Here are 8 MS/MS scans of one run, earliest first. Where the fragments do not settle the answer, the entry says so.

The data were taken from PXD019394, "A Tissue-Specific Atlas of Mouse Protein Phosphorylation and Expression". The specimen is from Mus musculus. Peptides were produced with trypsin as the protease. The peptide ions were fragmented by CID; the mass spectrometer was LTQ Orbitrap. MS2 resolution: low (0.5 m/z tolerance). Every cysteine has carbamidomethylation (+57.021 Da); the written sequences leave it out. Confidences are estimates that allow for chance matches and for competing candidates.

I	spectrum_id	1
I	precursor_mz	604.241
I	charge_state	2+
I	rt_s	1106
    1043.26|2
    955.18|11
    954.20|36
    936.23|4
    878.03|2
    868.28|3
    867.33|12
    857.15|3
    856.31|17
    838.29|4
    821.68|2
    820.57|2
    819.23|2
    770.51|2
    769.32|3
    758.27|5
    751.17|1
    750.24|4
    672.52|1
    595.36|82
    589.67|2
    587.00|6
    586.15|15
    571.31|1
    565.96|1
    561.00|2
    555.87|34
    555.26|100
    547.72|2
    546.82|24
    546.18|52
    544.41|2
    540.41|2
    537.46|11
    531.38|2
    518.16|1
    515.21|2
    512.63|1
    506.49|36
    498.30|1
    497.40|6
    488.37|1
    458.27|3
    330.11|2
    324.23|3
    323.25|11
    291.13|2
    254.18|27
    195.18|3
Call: RPSS[Phospho]LES[Phospho]GSK
Probability: 0.85
Competing matches: RPS[Phospho]SLES[Phospho]GSK 0.05; RPSS[Phospho]LESGS[Phospho]K 0.05
Labelled peaks for the leading candidate: 254.18 (b2) | 323.25 (b3-H2O) | 458.27 (y4) | 555.26 (prec-H3PO4²⁺) | 595.36 (prec-H2O²⁺) | 750.24 (b6) | 751.17 (b6 M+1) | 769.32 (y7-H3PO4) | 819.23 (b7-H3PO4) | 856.31 (y8-H3PO4) | 857.15 (y8-H3PO4 M+1) | 867.33 (y7) | 868.28 (y7 M+1) | 936.23 (y8-H2O) | 954.20 (y8) | 955.18 (y8 M+1) | 1043.26 (b9-H2O)

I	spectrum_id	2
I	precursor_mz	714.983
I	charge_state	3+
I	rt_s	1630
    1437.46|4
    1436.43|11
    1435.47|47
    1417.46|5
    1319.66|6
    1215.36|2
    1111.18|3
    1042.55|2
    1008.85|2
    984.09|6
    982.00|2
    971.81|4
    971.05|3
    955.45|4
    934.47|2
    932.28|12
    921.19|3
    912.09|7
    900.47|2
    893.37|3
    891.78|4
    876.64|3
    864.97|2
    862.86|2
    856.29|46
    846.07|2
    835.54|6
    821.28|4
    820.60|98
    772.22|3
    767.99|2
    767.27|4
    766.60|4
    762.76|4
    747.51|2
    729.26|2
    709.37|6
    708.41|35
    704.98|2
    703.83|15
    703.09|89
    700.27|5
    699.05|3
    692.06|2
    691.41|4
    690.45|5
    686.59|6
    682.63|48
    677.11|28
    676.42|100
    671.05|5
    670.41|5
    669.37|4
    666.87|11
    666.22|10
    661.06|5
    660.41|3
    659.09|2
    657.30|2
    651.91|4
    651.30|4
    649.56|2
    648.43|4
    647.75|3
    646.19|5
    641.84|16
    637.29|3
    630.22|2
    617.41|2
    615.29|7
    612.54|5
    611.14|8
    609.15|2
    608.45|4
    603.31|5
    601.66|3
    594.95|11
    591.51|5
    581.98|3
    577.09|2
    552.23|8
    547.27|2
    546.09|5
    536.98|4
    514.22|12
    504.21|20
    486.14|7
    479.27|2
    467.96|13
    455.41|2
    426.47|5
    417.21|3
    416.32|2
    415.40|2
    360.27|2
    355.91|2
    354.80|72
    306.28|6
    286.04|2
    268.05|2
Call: DSTEAPKPESS[Phospho]PEPPPGQGR
Probability: 0.90
Competing matches: DSTEAPKPES[Phospho]SPEPPPGQGR 0.10
Labelled peaks for the leading candidate: 286.04 (b3-H2O) | 354.80 (y7²⁺) | 360.27 (y3) | 417.21 (y4) | 467.96 (y9²⁺) | 486.14 (b5-H2O) | 504.21 (b5) | 514.22 (y5) | 594.95 (y11²⁺) | 611.14 (y6) | 641.84 (y18-H2O³⁺) | 669.37 (b13-H3PO4²⁺) | 677.11 (y19³⁺) | 682.63 (prec-H3PO4³⁺) | 708.41 (y7) | 709.37 (y7 M+1) | 729.26 (b7) | 820.60 (y15²⁺) | 856.29 (y16²⁺) | 934.47 (y9) | 955.45 (b9) | 971.05 (y18²⁺) | 1042.55 (b10) | 1435.47 (b13) | 1436.43 (b13 M+1)

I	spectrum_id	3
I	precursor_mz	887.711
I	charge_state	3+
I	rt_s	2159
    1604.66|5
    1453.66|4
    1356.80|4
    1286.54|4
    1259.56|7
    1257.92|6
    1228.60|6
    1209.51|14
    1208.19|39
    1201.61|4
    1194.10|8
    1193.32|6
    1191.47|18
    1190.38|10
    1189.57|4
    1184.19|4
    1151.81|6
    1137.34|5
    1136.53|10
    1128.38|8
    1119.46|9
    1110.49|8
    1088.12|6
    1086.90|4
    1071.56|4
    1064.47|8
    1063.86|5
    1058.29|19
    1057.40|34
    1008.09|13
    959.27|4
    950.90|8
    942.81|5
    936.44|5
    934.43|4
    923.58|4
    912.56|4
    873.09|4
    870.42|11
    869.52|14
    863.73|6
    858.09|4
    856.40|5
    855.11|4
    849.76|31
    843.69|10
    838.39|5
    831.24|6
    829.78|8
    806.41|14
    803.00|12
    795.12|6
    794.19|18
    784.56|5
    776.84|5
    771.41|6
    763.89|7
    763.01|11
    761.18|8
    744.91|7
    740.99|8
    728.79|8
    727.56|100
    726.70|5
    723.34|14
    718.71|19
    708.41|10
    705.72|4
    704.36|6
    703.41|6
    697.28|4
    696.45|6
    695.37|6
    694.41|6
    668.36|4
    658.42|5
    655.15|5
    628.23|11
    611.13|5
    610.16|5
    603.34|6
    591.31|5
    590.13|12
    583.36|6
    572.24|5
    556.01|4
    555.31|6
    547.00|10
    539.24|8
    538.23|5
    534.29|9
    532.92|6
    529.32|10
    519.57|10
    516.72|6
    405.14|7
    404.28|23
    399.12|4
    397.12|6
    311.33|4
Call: S[Phospho]GHTALNCESAPQGNPELDNVENK
Probability: 0.75
Competing matches: SGHT[Phospho]ALNCESAPQGNPELDNVENK 0.20
Labelled peaks for the leading candidate: 529.32 (y9²⁺) | 534.29 (b5) | 603.34 (y5) | 668.36 (b13-H3PO4²⁺) | 708.41 (b13-H2O²⁺) | 727.56 (y13²⁺) | 761.18 (b7) | 763.01 (y14²⁺) | 794.19 (b15-NH3²⁺ or b15-H2O²⁺) | 803.00 (b15²⁺) | 806.41 (y15²⁺) | 831.24 (y7) | 923.58 (b18-H3PO4²⁺) | 950.90 (y17²⁺) | 1008.09 (y18²⁺) | 1057.40 (y9) | 1058.29 (y9 M+1) | 1064.47 (y19²⁺) | 1086.90 (b20²⁺) | 1110.49 (b11-H3PO4) | 1136.53 (b21²⁺) | 1190.38 (b11-H2O) | 1191.47 (b11-NH3) | 1208.19 (b11) | 1228.60 (y11) | 1257.92 (b23²⁺) | 1453.66 (y13) | 1604.66 (b15)

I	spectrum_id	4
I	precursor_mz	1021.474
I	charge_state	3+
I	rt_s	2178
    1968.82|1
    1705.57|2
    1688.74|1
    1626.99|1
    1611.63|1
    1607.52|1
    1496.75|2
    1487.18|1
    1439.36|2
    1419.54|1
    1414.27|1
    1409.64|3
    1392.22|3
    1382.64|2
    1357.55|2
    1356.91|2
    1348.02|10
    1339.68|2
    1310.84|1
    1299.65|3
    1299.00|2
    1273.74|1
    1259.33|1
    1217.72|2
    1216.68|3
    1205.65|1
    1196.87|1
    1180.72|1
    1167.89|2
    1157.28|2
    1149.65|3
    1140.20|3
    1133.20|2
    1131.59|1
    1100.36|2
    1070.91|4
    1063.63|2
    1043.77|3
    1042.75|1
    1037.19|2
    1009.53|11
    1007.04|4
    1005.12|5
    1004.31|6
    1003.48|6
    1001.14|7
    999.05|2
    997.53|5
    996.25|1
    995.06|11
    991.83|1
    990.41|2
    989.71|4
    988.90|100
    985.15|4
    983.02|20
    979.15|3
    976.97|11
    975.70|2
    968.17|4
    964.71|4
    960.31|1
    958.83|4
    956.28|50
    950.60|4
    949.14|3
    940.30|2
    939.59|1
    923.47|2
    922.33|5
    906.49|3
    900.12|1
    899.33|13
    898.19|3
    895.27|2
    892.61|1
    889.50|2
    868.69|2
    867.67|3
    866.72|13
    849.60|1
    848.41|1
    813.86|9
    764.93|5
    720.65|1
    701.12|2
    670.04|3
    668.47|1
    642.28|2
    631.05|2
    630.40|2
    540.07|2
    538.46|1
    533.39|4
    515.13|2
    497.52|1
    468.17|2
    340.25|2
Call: TVS[Phospho]PSTIRDGPSSAPATPTKAPYS[Phospho]PTTSK
Probability: 0.75
Competing matches: T[Phospho]VSPSTIRDGPSSAPATPTKAPYS[Phospho]PTTSK 0.05; something else 0.20
Labelled peaks for the leading candidate: 533.39 (y5) | 670.04 (b14-H3PO4²⁺) | 764.93 (y15-H3PO4²⁺) | 813.86 (y15²⁺) | 866.72 (y26-H3PO4³⁺ or y25³⁺) | 899.33 (y26³⁺) | 964.71 (y20-H3PO4²⁺) | 985.15 (y19²⁺) | 988.90 (prec-H3PO4³⁺) | 1003.48 (b21-H3PO4²⁺) | 1009.53 (a9) | 1070.91 (y21²⁺) | 1140.20 (y22-H2O²⁺) | 1216.68 (b24-H3PO4²⁺) | 1348.02 (y26²⁺) | 1357.55 (y12) | 1382.64 (y27-H3PO4²⁺) | 1409.64 (b28-H3PO4²⁺)

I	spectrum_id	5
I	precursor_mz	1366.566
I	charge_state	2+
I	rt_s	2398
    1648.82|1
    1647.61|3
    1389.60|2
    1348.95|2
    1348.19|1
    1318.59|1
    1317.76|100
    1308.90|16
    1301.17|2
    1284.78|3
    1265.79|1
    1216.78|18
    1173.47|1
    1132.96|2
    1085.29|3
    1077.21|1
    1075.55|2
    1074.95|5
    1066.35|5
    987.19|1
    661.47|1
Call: SDVS[Phospho]DQEEDEESERCPVSINLSK
Probability: 0.75
Competing matches: S[Phospho]DVSDQEEDEESERCPVSINLSK 0.15
Labelled peaks for the leading candidate: 987.19 (b9-H3PO4) | 1074.95 (y18²⁺) | 1085.29 (b9) | 1132.96 (y19²⁺) | 1173.47 (y10) | 1216.78 (y21-H3PO4²⁺) | 1317.76 (prec-H3PO4²⁺) | 1647.61 (y14)

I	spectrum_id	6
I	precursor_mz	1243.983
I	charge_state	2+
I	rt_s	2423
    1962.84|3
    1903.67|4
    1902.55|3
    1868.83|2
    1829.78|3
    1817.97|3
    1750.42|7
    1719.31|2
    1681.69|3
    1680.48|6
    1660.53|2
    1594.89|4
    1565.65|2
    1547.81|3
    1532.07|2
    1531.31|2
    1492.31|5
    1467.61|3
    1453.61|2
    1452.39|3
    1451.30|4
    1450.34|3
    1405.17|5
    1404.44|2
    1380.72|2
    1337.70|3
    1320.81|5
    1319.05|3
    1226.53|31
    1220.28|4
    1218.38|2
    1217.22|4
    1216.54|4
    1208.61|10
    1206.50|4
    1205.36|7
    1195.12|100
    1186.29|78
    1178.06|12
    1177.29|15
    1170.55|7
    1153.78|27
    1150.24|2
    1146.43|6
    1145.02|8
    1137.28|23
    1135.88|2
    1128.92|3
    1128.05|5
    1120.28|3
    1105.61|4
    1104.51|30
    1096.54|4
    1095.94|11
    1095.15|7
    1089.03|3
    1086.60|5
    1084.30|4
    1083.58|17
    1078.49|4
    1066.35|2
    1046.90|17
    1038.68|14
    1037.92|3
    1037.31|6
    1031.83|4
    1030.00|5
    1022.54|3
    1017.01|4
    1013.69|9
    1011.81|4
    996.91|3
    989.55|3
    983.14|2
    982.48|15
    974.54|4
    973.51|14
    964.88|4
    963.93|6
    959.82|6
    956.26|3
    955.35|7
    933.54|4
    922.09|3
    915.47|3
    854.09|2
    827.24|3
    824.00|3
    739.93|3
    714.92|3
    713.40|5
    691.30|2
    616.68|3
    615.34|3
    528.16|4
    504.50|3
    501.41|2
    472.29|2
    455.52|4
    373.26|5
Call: KQSQIQNQQSS[Phospho]DLDS[Phospho]DVEDY
Probability: 0.80
Competing matches: KQSQIQNQQS[Phospho]SDLDS[Phospho]DVEDY 0.15
Labelled peaks for the leading candidate: 472.29 (b4) | 713.40 (b6) | 827.24 (b7) | 922.09 (y7) | 955.35 (b8) | 956.26 (b8 M+1) | 982.48 (b17-H3PO4²⁺) | 1046.90 (b18-H3PO4²⁺) | 1066.35 (b9-NH3) | 1083.58 (b9) | 1095.94 (b18²⁺) | 1104.51 (b19-H3PO4²⁺) | 1150.24 (y9) | 1153.78 (b19²⁺ or b10-NH3) | 1170.55 (b10) | 1195.12 (prec-H3PO4²⁺) | 1337.70 (b11) | 1404.44 (y11) | 1467.61 (b13-H3PO4) | 1565.65 (b13) | 1660.53 (y13) | 1829.78 (b15-H2O) | 1902.55 (y15) | 1962.84 (b16)

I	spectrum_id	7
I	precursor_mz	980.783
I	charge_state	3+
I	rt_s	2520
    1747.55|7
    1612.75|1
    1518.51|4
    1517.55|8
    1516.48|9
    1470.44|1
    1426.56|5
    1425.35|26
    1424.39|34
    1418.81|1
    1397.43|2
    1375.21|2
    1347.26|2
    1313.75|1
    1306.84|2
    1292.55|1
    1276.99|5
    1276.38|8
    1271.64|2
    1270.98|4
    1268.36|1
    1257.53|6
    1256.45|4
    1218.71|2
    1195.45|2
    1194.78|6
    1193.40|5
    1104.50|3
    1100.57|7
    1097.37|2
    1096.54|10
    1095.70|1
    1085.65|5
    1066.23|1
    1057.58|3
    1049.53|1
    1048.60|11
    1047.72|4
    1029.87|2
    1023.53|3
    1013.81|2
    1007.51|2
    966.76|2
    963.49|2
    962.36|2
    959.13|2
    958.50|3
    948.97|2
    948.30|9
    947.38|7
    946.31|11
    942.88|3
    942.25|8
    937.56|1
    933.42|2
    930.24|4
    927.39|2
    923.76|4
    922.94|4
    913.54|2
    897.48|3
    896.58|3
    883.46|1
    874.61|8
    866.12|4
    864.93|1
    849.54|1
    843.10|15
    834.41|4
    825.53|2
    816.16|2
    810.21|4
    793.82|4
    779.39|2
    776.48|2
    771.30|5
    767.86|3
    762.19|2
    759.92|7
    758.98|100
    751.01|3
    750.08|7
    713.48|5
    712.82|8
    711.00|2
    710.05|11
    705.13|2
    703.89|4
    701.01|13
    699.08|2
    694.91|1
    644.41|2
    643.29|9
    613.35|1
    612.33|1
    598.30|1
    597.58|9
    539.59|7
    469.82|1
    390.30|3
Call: ANTLSHFPVECPAPPEPAQSS[Phospho]PGVSQR
Probability: 0.90
Competing matches: ANTLSHFPVECPAPPEPAQS[Phospho]SPGVSQR 0.05
Labelled peaks for the leading candidate: 597.58 (y11²⁺) | 643.29 (y6) | 644.41 (y6 M+1) | 710.05 (y13²⁺ or y14-H3PO4²⁺) | 712.82 (b13²⁺) | 758.98 (y14²⁺) | 771.30 (b7) | 793.82 (y16-H3PO4²⁺) | 810.21 (y7) | 843.10 (y16²⁺) | 927.39 (y9-H3PO4) | 948.30 (prec-H3PO4³⁺) | 958.50 (b18²⁺) | 1085.65 (y20²⁺) | 1096.54 (b10 or y10) | 1100.57 (b21-H3PO4²⁺) | 1193.40 (y11) | 1256.45 (b11) | 1424.39 (b13) | 1425.35 (b13 M+1) | 1516.48 (y14) | 1517.55 (y14 M+1) | 1747.55 (b16)

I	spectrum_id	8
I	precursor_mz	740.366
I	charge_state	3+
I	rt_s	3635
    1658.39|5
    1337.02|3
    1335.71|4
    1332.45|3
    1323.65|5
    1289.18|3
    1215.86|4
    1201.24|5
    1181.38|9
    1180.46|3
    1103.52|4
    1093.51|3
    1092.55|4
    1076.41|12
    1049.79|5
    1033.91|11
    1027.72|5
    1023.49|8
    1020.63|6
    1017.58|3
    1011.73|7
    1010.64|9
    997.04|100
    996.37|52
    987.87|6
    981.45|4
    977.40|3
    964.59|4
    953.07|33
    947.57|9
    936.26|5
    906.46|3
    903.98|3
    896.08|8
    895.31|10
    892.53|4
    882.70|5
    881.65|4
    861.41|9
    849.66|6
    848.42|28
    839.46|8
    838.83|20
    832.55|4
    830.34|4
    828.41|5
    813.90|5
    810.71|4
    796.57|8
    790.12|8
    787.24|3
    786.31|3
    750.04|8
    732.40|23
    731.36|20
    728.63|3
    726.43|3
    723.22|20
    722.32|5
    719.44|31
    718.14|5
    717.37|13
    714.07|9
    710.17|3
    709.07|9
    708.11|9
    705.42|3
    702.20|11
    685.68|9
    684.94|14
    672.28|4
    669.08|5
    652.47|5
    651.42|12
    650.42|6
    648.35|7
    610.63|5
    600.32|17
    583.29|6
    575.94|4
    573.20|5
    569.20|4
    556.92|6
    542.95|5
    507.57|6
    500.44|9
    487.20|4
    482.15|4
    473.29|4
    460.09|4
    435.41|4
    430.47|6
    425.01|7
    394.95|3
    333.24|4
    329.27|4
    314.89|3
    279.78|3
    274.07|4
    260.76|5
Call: NLSDIGWPVFEIPS[Phospho]PRPSK
Probability: 0.85
Competing matches: NLSDIGWPVFEIPSPRPS[Phospho]K 0.10
Labelled peaks for the leading candidate: 487.20 (y4) | 583.29 (b6-NH3) | 600.32 (b6) | 708.11 (prec-H3PO4³⁺) | 717.37 (y12²⁺) | 786.31 (b7) | 790.12 (y14-H3PO4²⁺) | 838.83 (y14²⁺) | 848.42 (y7) | 895.31 (y15²⁺) | 903.98 (y16-H3PO4²⁺) | 947.57 (y17-H3PO4²⁺) | 953.07 (y16²⁺) | 996.37 (y17²⁺) | 1335.71 (y12-H3PO4)